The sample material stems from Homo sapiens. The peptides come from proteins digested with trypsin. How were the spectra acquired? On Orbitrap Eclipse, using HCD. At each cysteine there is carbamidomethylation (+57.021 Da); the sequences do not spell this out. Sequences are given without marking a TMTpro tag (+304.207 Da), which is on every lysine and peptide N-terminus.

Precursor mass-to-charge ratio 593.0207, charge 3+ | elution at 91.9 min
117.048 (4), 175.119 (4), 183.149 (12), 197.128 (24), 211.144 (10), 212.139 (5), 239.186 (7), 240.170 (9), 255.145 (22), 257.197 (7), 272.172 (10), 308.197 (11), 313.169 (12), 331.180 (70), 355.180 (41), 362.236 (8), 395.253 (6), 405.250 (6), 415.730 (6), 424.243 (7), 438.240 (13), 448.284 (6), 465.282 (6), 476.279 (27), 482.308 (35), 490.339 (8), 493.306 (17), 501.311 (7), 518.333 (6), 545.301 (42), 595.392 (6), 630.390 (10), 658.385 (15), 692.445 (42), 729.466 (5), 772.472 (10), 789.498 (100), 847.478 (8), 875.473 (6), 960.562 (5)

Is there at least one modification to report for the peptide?
No, none to report.

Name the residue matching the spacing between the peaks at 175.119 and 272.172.
For a gap of 97.053, the match is proline (P), with residue mass 97.053.

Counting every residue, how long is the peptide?
Number of residues: 16.

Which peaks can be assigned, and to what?
175.119 y1 +R
272.172 y2 +P
482.308 y4 +IP
595.392 y5 +L
692.445 y6 +P
789.498 y7 +P
395.253 y7^2
255.145 y2-17
465.282 y4-17
772.472 y7-17
658.385 b5-18
183.149 int IP-28
211.144 int IP
308.197 int IPP
518.333 int PPLIP

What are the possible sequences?
1. AAAASGAAIPPLIPPR, probability 0.90

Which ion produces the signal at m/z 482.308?
What appears at m/z 482.308 is y4, namely the last 4 residues (IPPR), charge 1+.

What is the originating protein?
Insulin receptor substrate 4 (IRS4, O14654), residues 130 to 145.

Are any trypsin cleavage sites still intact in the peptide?
Count: 0.